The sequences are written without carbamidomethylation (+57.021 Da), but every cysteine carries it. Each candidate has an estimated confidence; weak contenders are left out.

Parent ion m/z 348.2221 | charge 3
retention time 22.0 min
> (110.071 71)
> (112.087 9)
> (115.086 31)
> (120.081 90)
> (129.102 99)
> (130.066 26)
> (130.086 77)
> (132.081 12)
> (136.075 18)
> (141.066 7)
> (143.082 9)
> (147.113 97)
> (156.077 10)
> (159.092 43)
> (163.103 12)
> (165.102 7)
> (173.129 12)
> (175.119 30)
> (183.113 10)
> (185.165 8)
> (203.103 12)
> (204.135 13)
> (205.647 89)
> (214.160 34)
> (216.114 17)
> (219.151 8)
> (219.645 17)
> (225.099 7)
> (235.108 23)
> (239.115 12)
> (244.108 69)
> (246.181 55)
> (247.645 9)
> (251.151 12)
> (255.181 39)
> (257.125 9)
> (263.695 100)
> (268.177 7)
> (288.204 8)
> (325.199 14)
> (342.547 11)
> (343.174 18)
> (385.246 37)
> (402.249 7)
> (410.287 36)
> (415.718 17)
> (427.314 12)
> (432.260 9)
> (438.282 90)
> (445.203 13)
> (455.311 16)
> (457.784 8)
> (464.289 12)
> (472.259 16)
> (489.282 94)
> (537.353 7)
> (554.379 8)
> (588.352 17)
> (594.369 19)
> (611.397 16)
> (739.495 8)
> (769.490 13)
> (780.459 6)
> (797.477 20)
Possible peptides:
1. KRGLVGWVK, 99%
Modifications: none
Chemical formula: C49H83N15O10
Precursor error: -0.3 ppm
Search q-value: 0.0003
Measured neutral mass: 1041.644 Da
Residues whose order the peaks leave open: R2-L4
Ions assigned: 129.102 y1-H2O+ | 147.113 y1+ | 489.282 y4+ | 438.282 b4-NH3+ | 130.086 y1-NH3+ | 246.181 y2+ | 159.092 immonium W | 797.477 b7+ | 594.369 b6-NH3+ | 343.174 int VGW | 588.352 y5+ | 219.645 b4-NH3++ | 472.259 y4-NH3+ | 455.311 b4+ | 611.397 b6+ | 325.199 b3-NH3+ | 427.314 a4+ | 163.103 b3-NH3++ | 342.547 p-NH3+++ | 432.260 y3+ | 112.087 immonium R-NH3 | 219.151 b4-H2O++ | 554.379 b5+ | 457.784 y8++ | 268.177 b2-NH3+ | 537.353 b5-NH3+ | 780.459 b7-NH3+

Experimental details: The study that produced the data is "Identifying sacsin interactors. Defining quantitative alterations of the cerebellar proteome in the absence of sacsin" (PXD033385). The study's record names Homo sapiens and Mus musculus. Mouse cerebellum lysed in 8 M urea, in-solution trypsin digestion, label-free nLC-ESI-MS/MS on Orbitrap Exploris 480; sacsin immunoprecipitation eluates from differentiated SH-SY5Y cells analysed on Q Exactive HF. Recorded for this sample: strain: C57BL/6; material: cerebellum; genotype: Sacs knockout; extract: whole tissue lysate (8 M urea); method: Orbitrap Exploris 480. Proteolysis: trypsin. How were the ions fragmented? By HCD.